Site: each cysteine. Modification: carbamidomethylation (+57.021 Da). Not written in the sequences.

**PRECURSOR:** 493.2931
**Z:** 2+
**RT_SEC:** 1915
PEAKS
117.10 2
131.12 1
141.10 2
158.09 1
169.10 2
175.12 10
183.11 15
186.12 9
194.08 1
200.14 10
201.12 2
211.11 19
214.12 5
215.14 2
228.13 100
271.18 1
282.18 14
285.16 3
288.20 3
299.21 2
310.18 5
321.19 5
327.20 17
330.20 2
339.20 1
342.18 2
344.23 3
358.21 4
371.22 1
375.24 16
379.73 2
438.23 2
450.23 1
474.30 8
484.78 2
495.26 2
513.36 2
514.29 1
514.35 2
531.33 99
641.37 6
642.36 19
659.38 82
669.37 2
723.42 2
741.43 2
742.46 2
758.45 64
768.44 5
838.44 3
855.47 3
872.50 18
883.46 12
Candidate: LNVQGVSLR, probability 0.99
Modified residues: none
Molecular formula: C42H76N14O13
Intensity explained: 90%
Cleavages seen: 8 of 8
Residues the ladder does not order: none
What each peak is:
158.09	y1-NH3
175.12	y1
183.11	internal-SL-H2O
186.12	internal-NV-CO
200.14	a2
201.12	internal-SL
211.11	b2-NH3
214.12	internal-NV
228.13	b2
271.18	y2-NH3
285.16	internal-VQG
288.20	y2
299.21	a3
310.18	b3-NH3
321.19	y6-H2O++
327.20	b3
330.20	y6++
342.18	internal-NVQ
358.21	y3-NH3
371.22	y7-NH3++
375.24	y3
379.73	y7++
438.23	b4-NH3
474.30	y4
484.78	precursor-NH3++
495.26	b5-NH3
531.33	y5
641.37	y6-H2O
642.36	y6-NH3
659.38	y6
741.43	y7-NH3
758.45	y7
855.47	y8-NH3
872.50	y8

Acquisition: Recorded for this sample: run type: standard. Fragmentation by HCD. The peptides are synthetic standards.